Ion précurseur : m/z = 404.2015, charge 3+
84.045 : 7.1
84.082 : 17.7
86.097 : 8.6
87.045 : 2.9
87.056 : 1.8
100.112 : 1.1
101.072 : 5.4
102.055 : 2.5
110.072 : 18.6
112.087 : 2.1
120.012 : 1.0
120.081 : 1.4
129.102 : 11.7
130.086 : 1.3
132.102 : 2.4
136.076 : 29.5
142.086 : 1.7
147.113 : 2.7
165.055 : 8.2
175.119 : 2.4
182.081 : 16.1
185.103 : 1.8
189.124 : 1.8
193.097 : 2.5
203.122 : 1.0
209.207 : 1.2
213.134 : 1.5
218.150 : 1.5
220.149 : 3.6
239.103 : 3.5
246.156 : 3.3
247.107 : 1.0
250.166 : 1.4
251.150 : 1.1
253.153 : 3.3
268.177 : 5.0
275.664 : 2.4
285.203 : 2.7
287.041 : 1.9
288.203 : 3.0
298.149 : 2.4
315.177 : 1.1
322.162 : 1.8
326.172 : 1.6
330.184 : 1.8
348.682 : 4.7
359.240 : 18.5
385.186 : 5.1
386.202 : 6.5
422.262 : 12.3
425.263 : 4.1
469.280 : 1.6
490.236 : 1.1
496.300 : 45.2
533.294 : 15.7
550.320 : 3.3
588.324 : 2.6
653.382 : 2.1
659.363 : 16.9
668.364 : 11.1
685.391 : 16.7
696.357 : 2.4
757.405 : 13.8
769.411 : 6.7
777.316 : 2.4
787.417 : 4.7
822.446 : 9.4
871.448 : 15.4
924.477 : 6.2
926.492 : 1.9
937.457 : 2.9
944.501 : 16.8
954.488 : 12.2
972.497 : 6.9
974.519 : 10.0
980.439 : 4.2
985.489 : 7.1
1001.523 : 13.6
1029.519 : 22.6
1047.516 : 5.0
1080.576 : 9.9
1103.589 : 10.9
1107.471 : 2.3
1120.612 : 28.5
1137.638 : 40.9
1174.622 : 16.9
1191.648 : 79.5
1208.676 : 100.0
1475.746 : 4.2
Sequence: RRNTTQNTGY
Confidence: fairly confident
Lower-ranked matches: -
Mass error: -2.0 ppm
Backbone bonds with an ion: 5 of 9
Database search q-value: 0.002
Protein match: Unconventional myosin-Ie (MYO1E, Q12965)
Protein positions: 932-941
Protein's organism: Homo sapiens
Precursor neutral mass: 1209.583 Da
Stretches of unproven order: R1-T5
Annotation: Imm-Y 136.076, b9 1029.519, a8 944.501, y1 182.081, b7 871.448, b6 757.405, a9 1001.523, b8-18 954.488, Imm-Q-17 84.045, b8 972.497, Imm-Q 101.072, y2 239.103, Imm-R-17 112.087, Imm-N 87.056, b5^2 315.177
Likely co-fragmented peptide: KRHQYHIRA [z=3] - y2 246.156, b2 285.203, y3 359.240, b3 422.262, y4 496.300, b4 550.320, y5 659.363, y6 787.417, y7 924.477, y8 1080.576

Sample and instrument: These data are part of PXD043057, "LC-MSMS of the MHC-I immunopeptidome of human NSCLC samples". The sample analysed here came from Homo sapiens. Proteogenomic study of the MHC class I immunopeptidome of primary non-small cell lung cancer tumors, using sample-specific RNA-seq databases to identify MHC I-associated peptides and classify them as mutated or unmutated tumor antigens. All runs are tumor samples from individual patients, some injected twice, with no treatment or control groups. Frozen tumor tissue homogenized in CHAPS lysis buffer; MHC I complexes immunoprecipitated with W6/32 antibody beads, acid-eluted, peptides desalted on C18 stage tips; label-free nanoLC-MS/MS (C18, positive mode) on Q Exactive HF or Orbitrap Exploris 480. No protease digestion was performed before the peptides were measured.